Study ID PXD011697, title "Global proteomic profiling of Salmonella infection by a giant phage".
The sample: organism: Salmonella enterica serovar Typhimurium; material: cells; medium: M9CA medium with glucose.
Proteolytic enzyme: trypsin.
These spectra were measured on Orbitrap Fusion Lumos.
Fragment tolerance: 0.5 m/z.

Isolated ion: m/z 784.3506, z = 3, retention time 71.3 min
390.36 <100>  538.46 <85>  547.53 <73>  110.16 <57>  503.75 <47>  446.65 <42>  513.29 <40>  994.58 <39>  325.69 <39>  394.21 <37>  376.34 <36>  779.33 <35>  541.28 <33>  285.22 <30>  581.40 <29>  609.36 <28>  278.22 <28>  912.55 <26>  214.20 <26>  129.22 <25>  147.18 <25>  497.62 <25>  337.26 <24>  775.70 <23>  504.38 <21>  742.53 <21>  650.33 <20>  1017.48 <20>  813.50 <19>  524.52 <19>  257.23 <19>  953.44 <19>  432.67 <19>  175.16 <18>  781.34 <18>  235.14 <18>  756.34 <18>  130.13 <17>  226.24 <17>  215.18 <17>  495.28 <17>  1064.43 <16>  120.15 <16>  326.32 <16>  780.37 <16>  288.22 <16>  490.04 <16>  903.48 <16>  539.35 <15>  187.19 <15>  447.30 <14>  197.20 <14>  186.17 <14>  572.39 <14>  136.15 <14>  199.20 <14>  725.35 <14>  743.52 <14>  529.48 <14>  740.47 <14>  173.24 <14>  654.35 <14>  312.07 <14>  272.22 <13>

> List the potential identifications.
HFIDHEINSIQNFM(+15.99)SEDMK (confidence 99%)

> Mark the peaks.
b6(2+) at 390.36 | b9-H2O(2+) at 538.46 | b9(2+) at 547.53 | imm H at 110.16 | b8(2+) at 503.75 | b7(2+) at 446.65 | b4 at 513.29 | b5(2+) at 325.69 | b6 at 779.33 | b2 at 285.22 | y5 at 609.36 | y2 at 278.22 | y1 at 147.18 | b5 at 650.33 | y8 at 1017.48 | a2 or b4(2+) at 257.23 | y6 at 756.34 | b4-H2O at 495.28 | imm F at 120.15 | b6 iso1 at 780.37 | y7 at 903.48 | y3(2+) at 197.20

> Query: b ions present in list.
b2, b4, b5, b6, b7, b8 and b9.

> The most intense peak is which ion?
Ion: b6(2+). m/z: 390.36. Corresponds to the first 6 residues (HFIDHE), charge 2+.

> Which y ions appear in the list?
y1, y2, y3, y5, y6, y7 and y8.

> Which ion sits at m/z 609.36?
m/z 609.36 represents y5, namely the last 5 residues (SEDMK), charge 1+.